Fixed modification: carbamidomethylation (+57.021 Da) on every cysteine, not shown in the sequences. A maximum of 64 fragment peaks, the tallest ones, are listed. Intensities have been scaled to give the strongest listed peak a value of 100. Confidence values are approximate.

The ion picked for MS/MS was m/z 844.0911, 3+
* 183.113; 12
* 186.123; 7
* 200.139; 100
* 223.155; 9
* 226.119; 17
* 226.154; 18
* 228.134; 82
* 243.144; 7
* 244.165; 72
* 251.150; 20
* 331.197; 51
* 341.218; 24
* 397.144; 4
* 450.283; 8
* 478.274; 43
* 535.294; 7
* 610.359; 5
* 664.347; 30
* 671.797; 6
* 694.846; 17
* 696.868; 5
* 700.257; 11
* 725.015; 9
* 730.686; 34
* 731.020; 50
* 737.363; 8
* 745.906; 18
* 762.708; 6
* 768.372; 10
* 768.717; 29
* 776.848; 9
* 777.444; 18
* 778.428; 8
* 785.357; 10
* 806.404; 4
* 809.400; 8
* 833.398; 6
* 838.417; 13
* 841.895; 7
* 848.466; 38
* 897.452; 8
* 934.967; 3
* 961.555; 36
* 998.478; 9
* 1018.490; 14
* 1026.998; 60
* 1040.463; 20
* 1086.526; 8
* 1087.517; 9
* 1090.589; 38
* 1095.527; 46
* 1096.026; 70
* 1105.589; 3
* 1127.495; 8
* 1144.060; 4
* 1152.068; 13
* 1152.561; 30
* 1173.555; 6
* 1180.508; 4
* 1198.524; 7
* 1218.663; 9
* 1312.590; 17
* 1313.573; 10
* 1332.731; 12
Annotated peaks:
244.17  y2
331.20  y3
664.35  y5
777.44  y6
848.47  y7
961.56  y8
1090.59  y9
1332.73  y11
745.91  y13^2+
897.45  y16^2+
998.48  y18^2+
1095.53  y20^2+
730.69  y20^3+
1152.07  y21^2+
228.13  b2
341.22  b3
478.27  b4
535.29  b5
737.36  b7
1040.46  b10
1127.50  b11
1198.52  b12
1312.59  b13
785.36  b15^2+
841.90  b16^2+
1027.00  b19^2+
1144.06  b21^2+
226.15  y2-H2O
1086.53  y20-H2O^2+
1180.51  b12-H2O
776.85  b15-NH3^2+
833.40  b16-NH3^2+
1018.49  b19-NH3^2+
200.14  a2
450.28  a4
838.42  prec-NH3^3+
223.16  int(IH-CO)
243.14  int(NK)
251.15  int(IH)
397.14  int(HGSD)
731.02  y20^3+ isotope
1096.03  y20^2+ isotope
1152.56  y21^2+ isotope
Candidate: NIIHGSDSTDSANKEIALWFSPK - high, 99%
PTMs: none
Elemental formula: C112H172N30O37
Precursor mass error: +0.6 ppm
Intensity explained: 85%
Bond coverage: 17 of 22
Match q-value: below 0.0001
From protein: nucleoside-diphosphate kinase (NEMVEDRAFT_v1g115087, A7SE67)
Protein's organism: Nematostella vectensis

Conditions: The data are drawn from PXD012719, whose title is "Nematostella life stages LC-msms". Sample: Nematostella vectensis. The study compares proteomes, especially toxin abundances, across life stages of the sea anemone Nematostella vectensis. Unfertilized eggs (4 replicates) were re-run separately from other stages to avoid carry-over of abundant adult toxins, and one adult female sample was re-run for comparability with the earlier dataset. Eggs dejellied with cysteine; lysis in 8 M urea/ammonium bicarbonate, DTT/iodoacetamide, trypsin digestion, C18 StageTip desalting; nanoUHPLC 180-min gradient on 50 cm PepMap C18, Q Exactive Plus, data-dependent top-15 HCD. Protease for the digest: trypsin. Fragmentation technique: HCD.